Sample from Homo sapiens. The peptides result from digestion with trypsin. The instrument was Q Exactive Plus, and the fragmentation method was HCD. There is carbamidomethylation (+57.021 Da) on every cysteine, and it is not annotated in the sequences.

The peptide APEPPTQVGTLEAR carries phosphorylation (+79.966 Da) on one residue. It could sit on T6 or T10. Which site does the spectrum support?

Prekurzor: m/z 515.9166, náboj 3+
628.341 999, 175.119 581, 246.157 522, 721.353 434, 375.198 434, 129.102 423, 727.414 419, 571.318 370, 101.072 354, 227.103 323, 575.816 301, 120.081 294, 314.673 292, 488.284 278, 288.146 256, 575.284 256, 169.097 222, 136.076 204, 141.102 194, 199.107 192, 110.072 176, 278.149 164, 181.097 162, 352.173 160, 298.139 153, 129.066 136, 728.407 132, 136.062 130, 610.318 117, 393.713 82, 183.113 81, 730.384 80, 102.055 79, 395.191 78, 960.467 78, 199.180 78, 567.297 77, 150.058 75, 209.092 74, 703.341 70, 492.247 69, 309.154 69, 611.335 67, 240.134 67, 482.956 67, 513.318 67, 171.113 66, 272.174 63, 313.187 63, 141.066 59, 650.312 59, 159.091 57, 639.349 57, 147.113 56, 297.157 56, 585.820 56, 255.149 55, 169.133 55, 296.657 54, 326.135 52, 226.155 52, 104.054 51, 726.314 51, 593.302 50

When tested against b6 at 593.302, b7 at 721.353 and y6 at 726.314, the placement at T10 holds and the placement at T6 does not. The peptide is APEPPTQVGT(ph)LEAR, with the modification on T10.

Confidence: high
Peak annotations: y1 175.119, y2 246.157, y3 375.198, y4 488.284, y6 726.314, b2 169.097, b3 298.139, b4 395.191, b5 492.247, b6 593.302, b7 721.353, y5-98 571.318, y6-98 628.341, y6-98^2 314.673, y7-98 727.414, y11-98^2 575.816, b6-18 575.284, b7-18 703.341, b10-98 960.467, a2 141.102, internal PT-28 171.113, internal PT-18 181.097, internal PT 199.107, internal PE-18 209.092, internal PE 227.103, internal PEPPTQ 650.312, immonium Q 101.072, immonium E 102.055